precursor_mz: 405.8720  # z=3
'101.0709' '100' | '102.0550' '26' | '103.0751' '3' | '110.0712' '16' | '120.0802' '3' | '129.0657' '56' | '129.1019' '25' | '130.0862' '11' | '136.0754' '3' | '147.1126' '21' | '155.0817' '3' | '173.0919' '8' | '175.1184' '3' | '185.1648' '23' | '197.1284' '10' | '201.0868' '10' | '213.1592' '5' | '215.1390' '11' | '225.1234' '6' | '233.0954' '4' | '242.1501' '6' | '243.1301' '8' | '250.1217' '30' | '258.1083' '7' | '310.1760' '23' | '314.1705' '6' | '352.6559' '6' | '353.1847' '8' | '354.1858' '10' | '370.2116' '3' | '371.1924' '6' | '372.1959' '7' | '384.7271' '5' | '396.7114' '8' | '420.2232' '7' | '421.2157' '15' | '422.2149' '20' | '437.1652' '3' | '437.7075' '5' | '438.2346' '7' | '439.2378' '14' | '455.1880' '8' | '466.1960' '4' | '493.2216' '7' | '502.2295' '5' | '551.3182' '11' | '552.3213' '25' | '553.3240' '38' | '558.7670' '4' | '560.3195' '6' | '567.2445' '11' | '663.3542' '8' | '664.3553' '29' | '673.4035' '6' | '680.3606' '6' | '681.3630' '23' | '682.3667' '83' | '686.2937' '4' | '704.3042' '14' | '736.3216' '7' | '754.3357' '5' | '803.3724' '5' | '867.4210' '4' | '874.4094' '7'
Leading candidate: VLEAVHTTDCK [high]
PTMs: none; Chemical formula: C51H86N14O18S; Calculated mass: 1214.5965 Da; Precursor mass error: -1.9 ppm; Matched intensity: 28%; Bond coverage: 9 of 10; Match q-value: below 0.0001; Protein: NADH:flavin oxidoreductase/NADH oxidase (Amuc_1951, B2UNP8); Protein positions: 86-96
Interpreted peaks: y1 147.1126, y2 250.1217, y4 466.1960, y5 567.2445, y6 704.3042, y6^2+ 352.6559, y7 803.3724, y8 874.4094, y8^2+ 437.7075, y9^2+ 502.2295, y10^2+ 558.7670, b2 213.1592, y1-18 129.1019, y1-17 130.0862, y2-17 233.0954, y6-18 686.2937, y9-18^2+ 493.2216, a2 185.1648, internal-LEA 314.1705, internal-HTTD 455.1880, Imm-E 102.0550, Imm-H 110.0712
Likely interfering peptide: GAEIQYK, 2+, precursor 404.71. Ions: b2 129.0657, b3 258.1083, y2 310.1760, b4 371.1924, y3 438.2346, y4 551.3182, y5 680.3606

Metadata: The sample analysed here came from Akkermansia muciniphila ATCC BAA-835. Sample conditions: strain: MucT (ATCC BAA-835); material: cells; medium: basal medium; treatment: vehicle control; time: 21 h. Enzymatic digestion was performed using trypsin. Instrument and fragmentation method: Orbitrap Exploris 480, HCD.